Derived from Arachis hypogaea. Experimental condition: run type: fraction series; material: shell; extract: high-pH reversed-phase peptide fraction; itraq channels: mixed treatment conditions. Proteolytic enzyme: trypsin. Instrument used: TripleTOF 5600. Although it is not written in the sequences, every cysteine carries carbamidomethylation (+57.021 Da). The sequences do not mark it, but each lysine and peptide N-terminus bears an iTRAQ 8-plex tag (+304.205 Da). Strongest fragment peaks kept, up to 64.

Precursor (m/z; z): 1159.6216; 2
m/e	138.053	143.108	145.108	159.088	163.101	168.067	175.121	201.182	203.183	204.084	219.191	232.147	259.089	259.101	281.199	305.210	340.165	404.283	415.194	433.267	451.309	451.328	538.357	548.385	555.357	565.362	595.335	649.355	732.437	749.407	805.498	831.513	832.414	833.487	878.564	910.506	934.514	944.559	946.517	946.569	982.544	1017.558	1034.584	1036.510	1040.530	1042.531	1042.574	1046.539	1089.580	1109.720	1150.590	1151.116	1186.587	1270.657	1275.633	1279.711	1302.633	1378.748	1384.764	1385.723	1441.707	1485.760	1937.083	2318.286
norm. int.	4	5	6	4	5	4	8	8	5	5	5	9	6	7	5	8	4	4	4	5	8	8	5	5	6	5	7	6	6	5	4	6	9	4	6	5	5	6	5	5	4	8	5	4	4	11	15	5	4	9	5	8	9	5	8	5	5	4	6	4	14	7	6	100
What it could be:
1. FLSLLDNYNPNQGSK, 90%
Mods: only the fixed ones; Chemical formula: C90[13C]14H164N26[15N]2O31; Cleavages seen: 5 of 14; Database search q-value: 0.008; Residues the ladder does not order: F1-L2, S3-L5, D6-N9, P10-G13
Peak annotations: y1 +K 451.309 | y2 +S 538.357 | y6 934.514 | b2 +FL 565.362 | b5 +SLL 878.564 | b9 1384.764 | precursor-NH3++ 1151.116 | cleaved tag 305.210